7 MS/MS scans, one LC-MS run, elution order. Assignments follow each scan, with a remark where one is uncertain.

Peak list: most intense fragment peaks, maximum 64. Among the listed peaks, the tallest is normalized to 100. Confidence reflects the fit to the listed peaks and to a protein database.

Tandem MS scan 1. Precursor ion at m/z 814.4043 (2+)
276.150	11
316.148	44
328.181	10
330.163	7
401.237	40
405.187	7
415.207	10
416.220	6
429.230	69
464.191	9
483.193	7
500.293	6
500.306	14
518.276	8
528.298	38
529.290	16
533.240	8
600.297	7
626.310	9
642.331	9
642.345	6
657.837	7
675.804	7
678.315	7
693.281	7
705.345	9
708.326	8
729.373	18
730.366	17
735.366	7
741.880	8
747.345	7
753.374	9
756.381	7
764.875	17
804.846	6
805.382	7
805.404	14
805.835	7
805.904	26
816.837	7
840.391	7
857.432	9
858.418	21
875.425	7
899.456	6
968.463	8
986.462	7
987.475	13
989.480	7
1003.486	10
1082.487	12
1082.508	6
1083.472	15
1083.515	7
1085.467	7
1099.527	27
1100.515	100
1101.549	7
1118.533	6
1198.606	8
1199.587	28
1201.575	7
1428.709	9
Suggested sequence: VTDLVNQ(-nh3)QQTLEEK
Confidence: low
Lower-ranked matches: VTDLVNQQ(-nh3)QTLEEK (very low); VTDLVN(-nh3)QQQTLEEK (very low)
Fragment annotation for the leading candidate: 276.150 -> y2, 316.148 -> b3, 330.163 -> internal-TDL, 401.237 -> a4, 429.230 -> b4, 500.306 -> a5, 518.276 -> y4, 528.298 -> b5, 600.297 -> y10++, 642.345 -> b6, 705.345 -> y12-H2O++, 729.373 -> y6-H2O, 730.366 -> y6-NH3, 735.366 -> b7-H2O, 753.374 -> b7, 764.875 -> y13++, 805.404 -> precursor-H2O++, 805.904 -> precursor-NH3++, 857.432 -> y7-H2O, 858.418 -> y7-NH3, 875.425 -> y7, 968.463 -> y8-H2O, 986.462 -> y8, 1082.508 -> y9-H2O, 1083.472 -> y9-NH3, 1083.515 -> y9-H2O M+1, 1100.515 -> y9, 1199.587 -> y10

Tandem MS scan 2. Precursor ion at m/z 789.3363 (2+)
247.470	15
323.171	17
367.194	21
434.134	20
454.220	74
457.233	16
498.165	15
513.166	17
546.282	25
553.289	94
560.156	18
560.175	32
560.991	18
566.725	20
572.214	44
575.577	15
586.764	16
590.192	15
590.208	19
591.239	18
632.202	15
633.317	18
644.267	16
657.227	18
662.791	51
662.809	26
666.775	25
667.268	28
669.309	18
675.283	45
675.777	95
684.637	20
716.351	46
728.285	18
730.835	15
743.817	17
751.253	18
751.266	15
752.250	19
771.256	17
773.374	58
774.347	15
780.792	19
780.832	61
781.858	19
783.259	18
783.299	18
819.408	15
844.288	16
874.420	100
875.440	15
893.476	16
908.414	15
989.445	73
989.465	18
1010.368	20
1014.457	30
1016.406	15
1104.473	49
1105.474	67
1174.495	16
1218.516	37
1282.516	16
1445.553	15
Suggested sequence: EVMNDN(deam)TGYVSGYK
Confidence: high
Fragment annotation: 367.194 -> y3, 454.220 -> y4, 553.289 -> y5, 675.283 -> y12++, 716.351 -> y6, 773.374 -> y7, 874.420 -> y8, 989.445 -> y9, 1104.473 -> y10, 1105.474 -> y10 M+1, 1218.516 -> y11

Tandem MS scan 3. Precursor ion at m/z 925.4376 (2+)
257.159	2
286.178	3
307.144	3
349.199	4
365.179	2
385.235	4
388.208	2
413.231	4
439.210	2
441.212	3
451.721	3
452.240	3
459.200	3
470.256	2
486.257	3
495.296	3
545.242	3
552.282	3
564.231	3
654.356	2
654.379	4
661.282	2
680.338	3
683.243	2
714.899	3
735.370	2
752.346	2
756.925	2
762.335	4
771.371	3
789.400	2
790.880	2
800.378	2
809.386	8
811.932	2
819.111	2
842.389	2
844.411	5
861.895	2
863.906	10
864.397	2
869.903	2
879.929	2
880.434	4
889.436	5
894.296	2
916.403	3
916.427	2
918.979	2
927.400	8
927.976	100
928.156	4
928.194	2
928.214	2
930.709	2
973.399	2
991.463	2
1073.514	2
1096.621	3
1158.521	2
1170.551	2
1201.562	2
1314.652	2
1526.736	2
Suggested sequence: unknown

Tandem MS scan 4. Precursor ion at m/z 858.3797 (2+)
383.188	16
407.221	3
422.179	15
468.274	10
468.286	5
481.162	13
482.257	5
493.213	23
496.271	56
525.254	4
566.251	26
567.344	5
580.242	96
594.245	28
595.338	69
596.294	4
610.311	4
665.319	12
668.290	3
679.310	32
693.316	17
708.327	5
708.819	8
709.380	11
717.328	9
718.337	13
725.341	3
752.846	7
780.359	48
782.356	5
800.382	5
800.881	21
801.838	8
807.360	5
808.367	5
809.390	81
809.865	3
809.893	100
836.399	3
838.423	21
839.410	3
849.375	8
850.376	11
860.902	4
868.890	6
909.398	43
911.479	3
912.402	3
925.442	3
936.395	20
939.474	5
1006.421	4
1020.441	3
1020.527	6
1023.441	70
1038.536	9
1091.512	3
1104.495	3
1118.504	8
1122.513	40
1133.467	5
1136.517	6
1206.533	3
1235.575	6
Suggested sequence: IAS(ph)ELVNETVSAC(cam)SR
Confidence: high
Fragment annotation: 383.188 -> b4-H3PO4, 422.179 -> y3, 481.162 -> b4, 493.213 -> y4, 496.271 -> b5-H3PO4, 566.251 -> a5, 580.242 -> y5, 594.245 -> b5, 595.338 -> b6-H3PO4, 665.319 -> a6, 679.310 -> y6, 693.316 -> b6, 709.380 -> b7-H3PO4, 717.328 -> y13-H3PO4++, 752.846 -> y14-H3PO4++, 780.359 -> y7, 801.838 -> y14++, 807.360 -> b7, 808.367 -> b7 M+1, 809.390 -> precursor-H3PO4++, 809.893 -> precursor-H3PO4++ M+1, 838.423 -> b8-H3PO4, 849.375 -> precursor-H2O++, 909.398 -> y8, 936.395 -> b8, 939.474 -> b9-H3PO4, 1006.421 -> y9-NH3, 1023.441 -> y9, 1038.536 -> b10-H3PO4, 1104.495 -> y10-H2O, 1118.504 -> b10-H2O, 1122.513 -> y10, 1136.517 -> b10, 1206.533 -> b11-NH3, 1235.575 -> y11

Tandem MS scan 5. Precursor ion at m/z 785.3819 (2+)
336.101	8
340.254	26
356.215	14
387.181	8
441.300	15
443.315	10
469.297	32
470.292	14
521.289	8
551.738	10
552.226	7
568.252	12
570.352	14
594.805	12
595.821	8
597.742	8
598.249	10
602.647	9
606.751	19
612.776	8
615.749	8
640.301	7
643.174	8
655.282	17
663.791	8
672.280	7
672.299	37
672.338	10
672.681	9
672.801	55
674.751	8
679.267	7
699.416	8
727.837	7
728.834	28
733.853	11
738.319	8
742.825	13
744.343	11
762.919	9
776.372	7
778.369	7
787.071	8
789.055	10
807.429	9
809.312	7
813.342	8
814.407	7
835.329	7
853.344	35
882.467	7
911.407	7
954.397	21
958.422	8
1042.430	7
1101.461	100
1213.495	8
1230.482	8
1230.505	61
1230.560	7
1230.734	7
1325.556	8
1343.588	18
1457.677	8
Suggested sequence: LLLEFTDT(-h2o)SYEEK
Confidence: medium
Lower-ranked matches: LLLEFTD(-h2o)TSYEEK (very low)
Fragment annotation for the leading candidate: 340.254 -> b3, 356.215 -> internal-LLE, 387.181 -> y3-H2O, 441.300 -> a4, 469.297 -> b4, 568.252 -> y4, 606.751 -> y10-H2O++, 615.749 -> y10++, 655.282 -> y5, 663.791 -> y11-NH3++, 672.299 -> y11++, 672.801 -> y11++ M+1, 728.834 -> y12++, 738.319 -> y6, 776.372 -> precursor-H2O++, 835.329 -> y7-H2O, 853.344 -> y7, 954.397 -> y8, 1101.461 -> y9, 1213.495 -> y10-NH3, 1230.505 -> y10, 1325.556 -> y11-H2O, 1343.588 -> y11

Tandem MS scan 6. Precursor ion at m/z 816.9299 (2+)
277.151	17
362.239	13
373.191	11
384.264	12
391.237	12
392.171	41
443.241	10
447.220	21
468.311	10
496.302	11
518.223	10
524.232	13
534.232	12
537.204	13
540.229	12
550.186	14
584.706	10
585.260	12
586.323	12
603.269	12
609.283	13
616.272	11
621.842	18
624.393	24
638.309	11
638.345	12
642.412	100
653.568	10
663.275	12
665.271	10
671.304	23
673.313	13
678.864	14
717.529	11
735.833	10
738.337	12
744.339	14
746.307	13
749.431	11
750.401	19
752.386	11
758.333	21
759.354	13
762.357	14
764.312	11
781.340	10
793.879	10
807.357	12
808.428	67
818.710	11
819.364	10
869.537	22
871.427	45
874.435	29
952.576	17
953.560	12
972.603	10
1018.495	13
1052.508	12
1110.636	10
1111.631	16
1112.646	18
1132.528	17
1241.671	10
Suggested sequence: YLDMGTT(-h2o)QVPLATLK
Confidence: very low
Fragment annotation: 277.151 -> b2, 362.239 -> y7-H2O++, 392.171 -> b3, 624.393 -> y6-H2O, 642.412 -> y6, 663.275 -> b6-H2O, 678.864 -> y13++, 746.307 -> b7-H2O, 764.312 -> b7, 808.428 -> precursor-NH3++, 869.537 -> y8, 952.576 -> y9, 1110.636 -> y11, 1241.671 -> y12

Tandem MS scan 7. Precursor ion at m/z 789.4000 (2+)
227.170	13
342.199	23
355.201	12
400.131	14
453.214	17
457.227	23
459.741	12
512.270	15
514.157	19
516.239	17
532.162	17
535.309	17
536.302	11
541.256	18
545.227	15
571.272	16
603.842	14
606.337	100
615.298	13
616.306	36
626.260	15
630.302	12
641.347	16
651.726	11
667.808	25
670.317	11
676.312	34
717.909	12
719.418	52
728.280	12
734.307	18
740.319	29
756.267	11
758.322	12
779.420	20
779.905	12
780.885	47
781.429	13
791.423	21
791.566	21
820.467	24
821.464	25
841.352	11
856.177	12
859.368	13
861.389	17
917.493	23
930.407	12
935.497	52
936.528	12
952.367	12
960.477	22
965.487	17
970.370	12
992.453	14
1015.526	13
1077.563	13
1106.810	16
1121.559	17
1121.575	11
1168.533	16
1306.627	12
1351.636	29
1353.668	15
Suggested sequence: LLDN(deam)WDTLASTLSK
Confidence: high
Fragment annotation: 227.170 -> b2, 342.199 -> b3, 457.227 -> b4, 459.741 -> y9-NH3++, 516.239 -> internal-WDTL, 532.162 -> internal-DN(deam)WD, 535.309 -> y5, 606.337 -> y6, 667.808 -> y12-NH3++, 676.312 -> y12++, 719.418 -> y7, 740.319 -> b6-H2O, 758.322 -> b6, 780.885 -> precursor-NH3++, 820.467 -> y8, 821.464 -> y8 M+1, 841.352 -> b7-H2O, 859.368 -> b7, 917.493 -> y9-H2O, 935.497 -> y9, 1121.575 -> y10, 1351.636 -> y12

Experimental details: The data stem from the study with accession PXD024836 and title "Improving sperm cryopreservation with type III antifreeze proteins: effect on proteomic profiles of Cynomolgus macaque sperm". Conditions of this sample: organism: Macaca fascicularis; material: sperm. The proteins underwent trypsin digestion. Acquisition instrument: timsTOF Pro.